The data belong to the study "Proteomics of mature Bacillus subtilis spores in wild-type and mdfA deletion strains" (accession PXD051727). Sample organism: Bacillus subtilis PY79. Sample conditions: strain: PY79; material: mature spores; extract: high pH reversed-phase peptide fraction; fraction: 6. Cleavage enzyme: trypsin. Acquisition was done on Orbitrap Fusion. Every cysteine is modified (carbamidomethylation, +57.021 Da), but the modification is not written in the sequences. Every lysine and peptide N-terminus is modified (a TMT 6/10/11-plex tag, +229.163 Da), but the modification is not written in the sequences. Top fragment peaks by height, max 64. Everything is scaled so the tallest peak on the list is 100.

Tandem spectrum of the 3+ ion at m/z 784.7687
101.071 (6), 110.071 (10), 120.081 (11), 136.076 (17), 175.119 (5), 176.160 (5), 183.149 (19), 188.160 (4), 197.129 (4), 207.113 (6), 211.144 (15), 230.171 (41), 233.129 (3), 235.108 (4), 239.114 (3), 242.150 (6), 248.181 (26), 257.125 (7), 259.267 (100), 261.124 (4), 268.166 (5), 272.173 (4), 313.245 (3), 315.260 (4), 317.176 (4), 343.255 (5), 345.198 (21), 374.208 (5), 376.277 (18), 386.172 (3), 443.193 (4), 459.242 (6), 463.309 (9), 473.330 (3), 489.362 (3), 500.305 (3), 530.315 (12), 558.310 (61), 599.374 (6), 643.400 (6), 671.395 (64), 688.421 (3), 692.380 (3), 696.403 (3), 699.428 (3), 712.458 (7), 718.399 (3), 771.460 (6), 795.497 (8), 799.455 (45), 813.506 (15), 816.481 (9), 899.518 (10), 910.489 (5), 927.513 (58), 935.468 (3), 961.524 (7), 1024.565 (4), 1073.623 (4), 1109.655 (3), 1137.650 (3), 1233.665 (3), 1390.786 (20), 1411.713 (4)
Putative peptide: VGNVLTPYVFVGADNNSK (prob. 90%)
PTMs: only the fixed ones
Formula: C101[13C]8H172N24[15N]2O31
Mass error: -2.0 ppm
Share of listed intensity explained: 18%
Bonds covered: 7 of 17
From protein: Putative aldehyde dehydrogenase AldY (aldY, P94358)
Protein positions: 359-376
Order not shown by the fragments: V1-N3, P7-Y8, V9-N16
What each peak is:
120.08 imm(F)
136.08 imm(Y)
230.17 intact tag
376.28 y1
463.31 y2
500.31 b3
599.37 b4
712.46 b5
795.50 b6-H2O
813.51 b6
1073.62 b8